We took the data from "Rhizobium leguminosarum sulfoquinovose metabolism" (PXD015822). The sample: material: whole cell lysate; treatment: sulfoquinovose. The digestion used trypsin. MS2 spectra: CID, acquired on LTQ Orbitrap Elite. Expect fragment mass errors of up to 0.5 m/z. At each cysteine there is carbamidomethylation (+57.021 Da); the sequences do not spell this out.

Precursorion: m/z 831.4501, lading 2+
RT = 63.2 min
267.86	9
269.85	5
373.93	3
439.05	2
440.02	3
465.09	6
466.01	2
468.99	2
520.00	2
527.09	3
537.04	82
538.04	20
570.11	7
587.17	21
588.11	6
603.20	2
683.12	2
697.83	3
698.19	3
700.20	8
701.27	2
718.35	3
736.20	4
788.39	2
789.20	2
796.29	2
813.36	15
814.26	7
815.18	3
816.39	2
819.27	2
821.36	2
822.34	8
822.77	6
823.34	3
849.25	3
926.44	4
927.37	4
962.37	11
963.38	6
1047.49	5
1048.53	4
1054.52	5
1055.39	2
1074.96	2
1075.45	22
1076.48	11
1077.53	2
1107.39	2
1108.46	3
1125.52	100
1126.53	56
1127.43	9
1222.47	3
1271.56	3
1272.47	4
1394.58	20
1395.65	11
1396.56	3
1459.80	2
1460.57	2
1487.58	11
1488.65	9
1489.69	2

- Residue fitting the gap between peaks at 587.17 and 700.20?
  The residue matching the gap of 113.03 is leucine or isoleucine (L/I), residue mass 113.08.

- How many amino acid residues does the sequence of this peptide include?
  Residue count: 15.

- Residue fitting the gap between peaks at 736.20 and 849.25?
  The gap is 113.05, which matches leucine or isoleucine (L/I), residue mass 113.08.

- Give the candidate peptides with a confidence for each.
  1) [Gln->pyro-Glu]-QRPGDAQIIIPVSER (confidence 0.99)

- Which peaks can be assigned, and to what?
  {"y10+": 1125.52, "b5+": 537.04, "y10+ iso1": 1126.53, "b10+": 1075.45, "y5+": 587.17, "b5+ iso1": 538.04, "y13+": 1394.58, "y7+": 813.36, "b10+ iso1": 1076.48, "b14+": 1487.58, "b9+": 962.37, "y13+ iso1": 1395.65, "b2+": 267.86, "b14+ iso1": 1488.65, "y6+": 700.20, "prec-H2O++": 822.34, "y7+ iso1": 814.26, "y5-NH3+": 570.11, "y5+ iso1": 588.11, "b9+ iso1": 963.38, "a10+": 1047.49, "y9+": 1054.52, "y8+": 926.44, "b7+": 736.20, "y11-H2O+": 1222.47, "b12+": 1271.56, "b8+": 849.25, "y10-NH3+": 1108.46, "y13++": 697.83, "y3-NH3+": 373.93, "y6+ iso1": 701.27, "y7-NH3+": 796.29, "b5-NH3+": 520.00, "y9+ iso1": 1055.39}

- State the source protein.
  Energy-dependent translational throttle protein EttA (ettA, A0A179BY51, Rhizobium leguminosarum), residues 298 to 312 (other genes whose proteins hold it: 2).